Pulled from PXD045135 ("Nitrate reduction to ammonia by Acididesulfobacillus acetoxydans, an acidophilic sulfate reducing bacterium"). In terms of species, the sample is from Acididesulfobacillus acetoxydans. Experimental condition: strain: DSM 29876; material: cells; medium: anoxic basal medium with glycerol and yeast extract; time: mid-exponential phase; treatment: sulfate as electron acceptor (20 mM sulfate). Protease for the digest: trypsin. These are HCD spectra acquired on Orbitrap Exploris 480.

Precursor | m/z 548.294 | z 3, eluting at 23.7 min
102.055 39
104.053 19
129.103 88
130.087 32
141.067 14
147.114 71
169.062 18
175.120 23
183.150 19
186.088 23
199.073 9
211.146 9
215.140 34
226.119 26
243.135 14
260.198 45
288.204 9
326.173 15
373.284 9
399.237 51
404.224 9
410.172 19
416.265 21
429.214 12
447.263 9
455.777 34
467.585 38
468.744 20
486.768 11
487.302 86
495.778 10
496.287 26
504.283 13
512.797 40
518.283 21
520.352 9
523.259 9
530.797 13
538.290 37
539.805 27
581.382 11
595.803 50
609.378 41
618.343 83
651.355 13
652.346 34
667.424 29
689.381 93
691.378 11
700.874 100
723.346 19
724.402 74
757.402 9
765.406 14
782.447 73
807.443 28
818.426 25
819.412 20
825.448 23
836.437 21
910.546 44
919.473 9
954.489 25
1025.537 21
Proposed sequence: RIEPLDTEAMAQIR - high, 99%
Formula: C69H119N21O23S
Monoisotopic mass: 1641.8508 Da
Explained intensity: 39%
Protein match: Nicotinate-nucleotide--dimethylbenzimidazole phosphoribosyltransferase (cobT, A0A8S0XBY8)
Organism: Acididesulfobacillus acetoxydans
Stretches of unproven order: R1-E3
Fragment assignments: 689.381 -> y6; 487.302 -> y4; 618.343 -> y5; 724.402 -> b6; 399.237 -> b3; 609.378 -> b5; 102.055 -> immonium E; 807.443 -> b7-H2O; 496.287 -> b4; 954.489 -> b8; 818.426 -> y7; 175.120 -> y1; 825.448 -> b7; 416.265 -> y3; 1025.537 -> b9; 468.744 -> b8-H2O^2+; 104.053 -> immonium M; 326.173 -> internal PLD; 581.382 -> a5; 288.204 -> y2; 404.224 -> b7-H2O^2+; 919.473 -> y8
Likely interfering peptide: ANKDFFILK, charge 2, m/z 548.32; its peaks: 147.114 -> y1; 186.088 -> b2; 260.198 -> y2; 373.284 -> y3; 429.214 -> b4; 520.352 -> y4; 667.424 -> y5; 723.346 -> b6; 782.447 -> y6; 836.437 -> b7; 910.546 -> y7